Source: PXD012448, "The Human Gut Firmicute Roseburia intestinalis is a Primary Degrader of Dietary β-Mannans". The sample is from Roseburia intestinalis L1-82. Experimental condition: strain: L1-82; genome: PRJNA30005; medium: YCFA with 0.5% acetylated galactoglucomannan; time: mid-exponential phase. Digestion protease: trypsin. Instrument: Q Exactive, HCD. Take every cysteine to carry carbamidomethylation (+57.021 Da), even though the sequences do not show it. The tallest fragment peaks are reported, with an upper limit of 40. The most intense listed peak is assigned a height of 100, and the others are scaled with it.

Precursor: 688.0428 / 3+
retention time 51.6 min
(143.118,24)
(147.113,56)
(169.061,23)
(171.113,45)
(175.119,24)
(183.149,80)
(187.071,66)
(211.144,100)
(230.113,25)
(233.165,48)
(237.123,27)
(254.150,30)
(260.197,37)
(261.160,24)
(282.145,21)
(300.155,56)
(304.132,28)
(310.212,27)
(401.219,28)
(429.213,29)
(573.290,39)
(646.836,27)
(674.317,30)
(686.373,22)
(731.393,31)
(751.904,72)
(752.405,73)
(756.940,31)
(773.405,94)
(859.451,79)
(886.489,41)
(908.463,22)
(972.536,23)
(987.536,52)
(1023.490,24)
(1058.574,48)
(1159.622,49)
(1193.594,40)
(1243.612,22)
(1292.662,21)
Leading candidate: EGIFIPLVGIDHYNYAIK
Certainty: near certain
Not ruled out: none close
Mass error: +6.3 ppm
Share of listed intensity explained: 36%
Bonds covered: 9 of 17
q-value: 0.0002
Residues whose order the peaks leave open: E1-G2, F4-I5, P6-L7, G9-I10, H12-A16
Assignments: 147.113 y1, 169.061 b2-H2O, 187.071 b2, 260.197 y2, 282.145 b3-H2O, 300.155 b3, 310.212 int(PLV), 429.213 b4-H2O, 646.836 y11^2, 751.904 y13^2, 752.405 y13^2 M+1, 908.463 y7, 1023.490 y8, 1193.594 y10, 1292.662 y11